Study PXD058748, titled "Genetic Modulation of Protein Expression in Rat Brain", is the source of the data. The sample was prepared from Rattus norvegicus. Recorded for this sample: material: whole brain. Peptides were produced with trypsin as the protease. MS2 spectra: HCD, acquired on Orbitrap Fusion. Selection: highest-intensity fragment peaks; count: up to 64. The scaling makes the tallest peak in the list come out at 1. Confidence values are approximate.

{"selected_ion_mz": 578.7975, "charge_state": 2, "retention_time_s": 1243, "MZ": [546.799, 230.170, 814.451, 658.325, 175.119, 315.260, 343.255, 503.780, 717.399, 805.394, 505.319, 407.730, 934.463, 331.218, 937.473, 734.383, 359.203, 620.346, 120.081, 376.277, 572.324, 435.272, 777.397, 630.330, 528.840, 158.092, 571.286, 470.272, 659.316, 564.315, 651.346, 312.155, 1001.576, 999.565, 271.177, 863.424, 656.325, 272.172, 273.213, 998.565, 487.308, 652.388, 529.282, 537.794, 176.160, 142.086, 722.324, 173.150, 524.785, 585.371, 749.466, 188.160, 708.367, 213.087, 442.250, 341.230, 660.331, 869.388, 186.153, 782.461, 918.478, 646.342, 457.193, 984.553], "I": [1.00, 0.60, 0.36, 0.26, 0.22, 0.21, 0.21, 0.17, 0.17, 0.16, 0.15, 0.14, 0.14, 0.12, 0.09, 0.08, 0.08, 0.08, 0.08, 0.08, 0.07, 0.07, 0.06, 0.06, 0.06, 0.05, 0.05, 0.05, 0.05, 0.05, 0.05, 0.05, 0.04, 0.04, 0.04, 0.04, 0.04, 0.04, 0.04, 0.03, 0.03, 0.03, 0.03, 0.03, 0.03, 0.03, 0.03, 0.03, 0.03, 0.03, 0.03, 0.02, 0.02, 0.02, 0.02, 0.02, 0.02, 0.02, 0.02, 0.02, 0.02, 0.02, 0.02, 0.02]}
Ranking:
1) [+229.1629]-EM[+15.9949]SEFIR, good
Formula: C47[13C]4H82N11[15N]O16S
Monoisotopic mass: 1155.5797 Da
Precursor mass error: +0.6 ppm
Neutral mass: 1155.580 Da
Matched peaks:
120.081,Imm-F
158.092,y_1-NH3
175.119,y_1
230.170,whole tag
271.177,y_2-NH3
331.218,a_1
435.272,y_3
442.250,b_2-CH4SO
529.282,b_3-CH4SO
546.799,precursor-CH4SO²⁺
564.315,y_4
651.346,y_5
658.325,b_4-CH4SO
722.324,b_4
734.383,y_6-CH4SO
805.394,b_5-CH4SO
869.388,b_5
918.478,b_6-CH4SO